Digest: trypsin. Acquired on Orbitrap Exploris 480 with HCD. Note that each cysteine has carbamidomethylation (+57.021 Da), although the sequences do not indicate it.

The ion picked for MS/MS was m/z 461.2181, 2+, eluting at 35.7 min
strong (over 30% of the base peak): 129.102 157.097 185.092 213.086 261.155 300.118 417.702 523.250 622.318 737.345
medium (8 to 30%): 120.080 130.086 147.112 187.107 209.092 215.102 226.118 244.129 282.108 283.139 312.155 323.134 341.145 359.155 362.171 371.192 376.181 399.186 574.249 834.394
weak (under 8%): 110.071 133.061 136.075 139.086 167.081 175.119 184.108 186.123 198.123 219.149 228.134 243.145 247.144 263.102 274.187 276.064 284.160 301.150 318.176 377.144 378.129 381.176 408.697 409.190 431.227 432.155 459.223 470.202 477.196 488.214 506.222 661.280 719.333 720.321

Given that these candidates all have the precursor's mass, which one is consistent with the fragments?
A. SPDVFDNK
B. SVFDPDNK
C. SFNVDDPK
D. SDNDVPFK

Candidate A. The number of matched b and y ions is 12 for A, 7 for B, 3 for C and 3 for D.

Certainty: 0.99
Interpreted peaks:
m/z 120.080: immonium F
m/z 129.102: y1-H2O
m/z 130.086: y1-NH3
m/z 147.112: y1
m/z 157.097: a2
m/z 167.081: b2-H2O
m/z 185.092: b2
m/z 187.107: int. DV-CO
m/z 213.086: int. PD
m/z 215.102: int. DV
m/z 219.149: int. VF-CO
m/z 243.145: y2-H2O
m/z 244.129: y2-NH3
m/z 247.144: int. VF
m/z 261.155: y2
m/z 263.102: int. FD
m/z 282.108: b3-H2O
m/z 300.118: b3
m/z 312.155: int. PDV
m/z 359.155: y3-NH3
m/z 362.171: int. DVF
m/z 371.192: a4
m/z 376.181: y3
m/z 377.144: int. FDN
m/z 381.176: b4-H2O
m/z 399.186: b4
m/z 408.697: y7-H2O++
m/z 409.190: y7-NH3++
m/z 417.702: y7++
m/z 459.223: int. PDVF
m/z 477.196: int. DVFD
m/z 506.222: y4-NH3
m/z 523.250: y4
m/z 574.249: int. PDVFD
m/z 622.318: y5
m/z 661.280: b6
m/z 719.333: y6-H2O
m/z 720.321: y6-NH3
m/z 737.345: y6
m/z 834.394: y7